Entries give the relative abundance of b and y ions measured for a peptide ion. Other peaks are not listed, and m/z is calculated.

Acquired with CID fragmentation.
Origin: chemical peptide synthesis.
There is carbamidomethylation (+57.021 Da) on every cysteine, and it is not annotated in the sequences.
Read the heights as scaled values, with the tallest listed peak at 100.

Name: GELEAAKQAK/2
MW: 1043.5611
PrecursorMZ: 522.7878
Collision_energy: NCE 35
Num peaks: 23
147.113 1 y1
187.071 10 b2
218.150 7 y2
273.174 1 y5++
300.155 11 b3
308.692 1 y6++
346.208 10 y3
373.214 9 y7++
414.217 1 b8++
429.198 9 b4
429.756 100 y8++
449.735 3 b9++
474.303 17 y4
494.277 9 y9++
500.235 20 b5
545.341 20 y5
571.272 11 b6
616.378 47 y6
699.367 2 b7
745.420 28 y7
827.426 13 b8
858.504 14 y8
898.463 27 b9

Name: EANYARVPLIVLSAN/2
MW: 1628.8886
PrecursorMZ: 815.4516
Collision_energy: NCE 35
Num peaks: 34
291.130 5 y3
315.130 1 b3
404.214 15 y4
451.230 1 b8++
478.193 2 b4
503.282 19 y5
507.772 1 b9++
541.340 1 y10++
549.230 6 b5
564.314 19 b10++
576.859 1 y11++
613.848 95 b11++
616.366 5 y6
658.390 2 y12++
670.390 100 b12++
705.331 72 b6
713.906 80 b13++
715.412 4 y13++
729.451 3 y7
749.425 53 b14++
750.930 8 y14++
804.400 36 b7
826.503 12 y8
901.453 2 b8
925.572 5 y9
1014.537 15 b9
1081.673 5 y10
1127.621 98 b10
1152.710 3 y11
1226.689 68 b11
1315.773 1 y12
1339.773 21 b12
1426.805 1 b13
1497.842 1 b14

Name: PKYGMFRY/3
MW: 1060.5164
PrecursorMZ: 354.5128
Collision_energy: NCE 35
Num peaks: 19
182.081 11 y1
195.113 1 b3++
226.155 10 b2
243.129 13 y3++
289.144 2 b5++
308.649 7 y4++
337.160 9 y5++
338.182 21 y2
389.218 2 b3
418.692 12 y6++
440.729 9 b7++
446.240 3 b4
482.739 53 y7++
485.251 100 y3
577.280 3 b5
616.291 8 y4
673.313 9 y5
724.349 1 b6
836.376 1 y6

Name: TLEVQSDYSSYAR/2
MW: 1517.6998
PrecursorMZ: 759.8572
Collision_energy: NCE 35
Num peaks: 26
215.139 3 b2
246.156 4 y2
344.182 22 b3
409.219 14 y3
443.250 23 b4
474.707 1 y8++
496.251 23 y4
538.736 5 y9++
571.309 21 b5
583.283 36 y5
588.270 4 y10++
652.791 29 y11++
658.341 7 b6
709.333 2 y12++
746.347 22 y6
773.368 8 b7
861.374 26 y7
936.431 12 b8
948.406 100 y8
1023.463 10 b9
1076.464 81 y9
1110.495 3 b10
1175.533 41 y10
1273.558 5 b11
1304.575 27 y11
1344.595 4 b12

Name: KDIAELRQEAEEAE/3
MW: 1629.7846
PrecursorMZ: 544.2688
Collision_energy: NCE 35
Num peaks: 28
179.110 1 b3++
219.098 6 y2
244.129 1 b2
279.150 1 b5++
335.692 1 b6++
348.140 2 y3
357.213 1 b3
413.743 2 b7++
428.250 1 b4
477.183 2 y4
481.215 1 y8++
548.220 1 y5
557.293 1 b5
577.812 5 b10++
602.278 1 y10++
637.797 1 y11++
642.333 14 b11++
670.377 1 b6
677.262 2 y6
694.339 1 y12++
706.854 41 b12++
742.373 100 b13++
751.852 2 y13++
805.321 1 y7
826.478 1 b7
954.537 1 b8
961.422 1 y8
1074.506 1 y9

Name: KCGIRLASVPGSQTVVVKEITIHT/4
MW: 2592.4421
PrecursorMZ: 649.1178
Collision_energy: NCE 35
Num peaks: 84
230.123 1 b4++
236.132 1 y4++
257.124 11 y2
267.158 1 b7+++
281.164 1 y7+++
289.133 2 b2
296.169 1 b8+++
308.173 2 b5++
314.187 1 y8+++
329.192 1 b9+++
346.154 1 b3
347.210 1 y9+++
357.195 1 y6++
361.543 1 b10+++
370.208 6 y3
380.233 1 y10+++
400.234 4 b7++
409.561 2 b12+++
421.243 5 y7++
443.750 6 b8++
452.247 2 b13+++
459.238 1 b4
470.777 11 y8++
471.256 15 y4
485.612 5 y13+++
485.929 13 b14+++
493.284 46 b9++
504.619 3 y14+++
518.952 6 b15+++
520.311 6 y9++
536.970 26 y15+++
541.811 5 b10++
551.975 7 b16+++
569.845 5 y10++
570.321 7 b11++
584.340 9 y5
613.837 7 b12++
615.340 18 b5
620.369 39 y11++
622.683 9 y18+++
627.696 10 b18+++
660.377 3 y19+++
670.710 14 b19+++
677.867 11 b13++
684.398 7 y12++
708.405 15 b20+++
713.383 20 y6
727.914 7 y13++
728.390 27 b14++
728.424 27 b6
742.088 19 b21+++
756.425 10 y14++
777.925 41 b15++
779.782 34 b22+++
799.461 48 b7
804.951 52 y15++
822.456 100 y23+++
825.469 37 b23+++
827.459 49 b16++
841.478 19 y7
854.486 3 y16++
876.993 47 b17++
886.493 3 b8
898.002 2 y17++
933.520 3 y18++
940.546 14 y8
985.561 23 b9
990.062 2 y19++
1005.562 3 b19++
1039.615 12 y9
1062.104 4 b20++
1082.614 1 b10
1112.628 9 b21++
1124.655 1 y21++
1138.683 3 y10
1139.635 2 b11
1153.166 1 y22++
1226.667 1 b12
1237.699 1 b23++
1239.731 2 y11
1354.726 1 b13
1367.789 1 y12
1653.911 1 b16
1752.979 1 b17

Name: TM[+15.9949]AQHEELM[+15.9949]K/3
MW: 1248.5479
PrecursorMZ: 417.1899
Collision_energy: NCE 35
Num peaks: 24
147.113 1 y1
147.578 1 y2++
204.120 1 y3++
249.090 10 b2
293.126 7 b5++
294.148 1 y2
320.127 3 b3
333.162 1 y5++
357.647 6 b6++
401.692 16 y6++
407.232 6 y3
448.186 2 b4
465.721 6 y7++
478.711 2 b8++
501.240 100 y8++
536.275 5 y4
552.228 5 b9++
574.757 23 y9++
585.245 3 b5
665.317 7 y5
714.288 1 b6
802.376 4 y6
843.330 1 b7
956.414 1 b8

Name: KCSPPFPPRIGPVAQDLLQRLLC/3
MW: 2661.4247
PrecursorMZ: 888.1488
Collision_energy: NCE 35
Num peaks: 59
281.163 1 y4++
289.133 2 b2
292.133 1 y2
345.192 1 y5++
359.173 2 b6++
376.165 3 b3
405.217 1 y3
456.226 1 b8++
458.276 1 y7++
473.218 1 b4
534.276 1 b9++
561.318 3 y4
570.270 1 b5
615.337 1 y10++
619.329 1 b11++
689.376 5 y5
713.398 1 y12++
717.339 7 b6
717.390 7 b13++
741.909 2 y13++
752.908 5 b14++
798.451 6 y14++
802.460 7 y6
814.392 3 b7
816.938 2 b15++
874.451 11 b16++
876.501 4 y15++
911.444 1 b8
915.544 16 y7
925.027 4 y16++
930.993 1 b17++
973.554 47 y17++
987.535 4 b18++
1030.571 5 y8
1047.088 10 y18++
1051.564 3 b19++
1067.546 1 b9
1095.614 36 y19++
1129.615 3 b20++
1144.141 100 y20++
1158.630 3 y9
1180.630 2 b10
1186.157 2 b21++
1187.657 86 y21++
1229.667 4 y10
1237.651 1 b11
1242.699 10 b22++
1267.672 50 y22++
1328.735 1 y11
1334.704 1 b12
1425.788 1 y12
1433.772 1 b13
1482.810 1 y13
1504.809 1 b14
1595.894 1 y14
1747.895 1 b16
1751.995 1 y15
1946.100 1 y17
1974.063 1 b18

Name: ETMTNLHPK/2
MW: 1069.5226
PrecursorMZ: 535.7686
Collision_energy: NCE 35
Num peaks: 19
231.098 9 b2
244.166 100 y2
304.679 1 y5++
355.203 10 y6++
362.138 3 b3
381.224 41 y3
420.723 38 y7++
462.716 5 b8++
463.186 4 b4
471.247 28 y8++
494.309 26 y4
577.229 3 b5
608.352 43 y5
690.313 8 b6
709.399 64 y6
827.372 77 b7
840.440 53 y7
924.424 3 b8
941.487 1 y8

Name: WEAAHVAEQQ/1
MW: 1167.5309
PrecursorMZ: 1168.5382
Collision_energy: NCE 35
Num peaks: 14
387.166 1 b3
404.178 1 y3
458.203 1 b4
475.215 1 y4
574.283 4 y5
595.262 16 b5
694.331 62 b6
711.342 20 y6
765.368 29 b7
782.379 9 y7
853.416 21 y8
894.410 56 b8
982.459 2 y9
1022.469 100 b9

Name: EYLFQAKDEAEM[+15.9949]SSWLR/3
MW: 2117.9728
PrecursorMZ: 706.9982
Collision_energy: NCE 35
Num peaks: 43
237.645 1 y3++
281.161 1 y4++
288.203 25 y2
293.113 11 b2
398.195 13 y6++
406.197 8 b3
462.716 17 y7++
474.282 40 y3
498.234 16 y8++
498.245 16 b8++
553.266 16 b4
561.314 44 y4
562.756 17 y9++
562.767 17 b9++
598.285 13 b10++
620.269 7 y10++
648.346 60 y5
662.806 18 b11++
681.324 9 b5
684.317 35 y11++
719.835 81 y12++
736.324 17 b12++
752.361 7 b6
779.840 14 b13++
783.865 80 y13++
795.382 44 y6
823.356 8 b14++
857.399 100 y14++
880.456 3 b7
913.941 27 y15++
916.396 22 b15++
924.424 20 y7
972.938 21 b16++
995.461 10 y8
995.472 10 y16++
995.483 10 b8
1124.504 5 y9
1124.526 5 b9
1195.563 7 b10
1239.531 2 y10
1324.606 2 b11
1558.673 1 b13
1831.784 1 b15